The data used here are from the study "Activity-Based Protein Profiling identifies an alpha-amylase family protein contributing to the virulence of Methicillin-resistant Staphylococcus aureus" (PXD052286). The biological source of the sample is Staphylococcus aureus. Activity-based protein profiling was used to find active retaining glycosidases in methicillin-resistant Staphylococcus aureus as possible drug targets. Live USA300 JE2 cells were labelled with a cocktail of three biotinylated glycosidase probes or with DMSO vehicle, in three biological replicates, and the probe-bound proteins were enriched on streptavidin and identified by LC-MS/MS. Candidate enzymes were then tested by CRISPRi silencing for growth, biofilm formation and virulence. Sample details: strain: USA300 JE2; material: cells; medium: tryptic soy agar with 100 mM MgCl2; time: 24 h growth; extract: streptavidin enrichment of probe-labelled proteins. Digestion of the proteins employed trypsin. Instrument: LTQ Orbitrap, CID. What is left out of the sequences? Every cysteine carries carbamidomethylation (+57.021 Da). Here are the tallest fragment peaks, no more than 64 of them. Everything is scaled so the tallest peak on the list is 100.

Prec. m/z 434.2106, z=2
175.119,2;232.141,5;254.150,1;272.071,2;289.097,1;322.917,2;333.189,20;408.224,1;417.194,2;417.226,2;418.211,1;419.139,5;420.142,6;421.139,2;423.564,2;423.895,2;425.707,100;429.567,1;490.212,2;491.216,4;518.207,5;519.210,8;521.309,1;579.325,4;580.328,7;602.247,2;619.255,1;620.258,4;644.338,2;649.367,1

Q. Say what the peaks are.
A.
y(1)	175.119
y(2)	232.141
b(2)-17	272.071
b(2)	289.097
y(3)	333.189
b(3)-17	419.139
b(4)-17	518.207
y(5)	579.325
b(5)-17	619.255

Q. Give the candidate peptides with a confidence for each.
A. QCFVTGR
Confidence: very strong, 99%
Other possibilities: none close

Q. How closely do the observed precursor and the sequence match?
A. Theoretical m/z = 434.2107, thus error = -0.3 ppm.

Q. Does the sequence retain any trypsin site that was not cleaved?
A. None were missed.

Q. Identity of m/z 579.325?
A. m/z 579.325 is labelled y(5), which refers to the last 5 residues (FVTGR), charge 1+.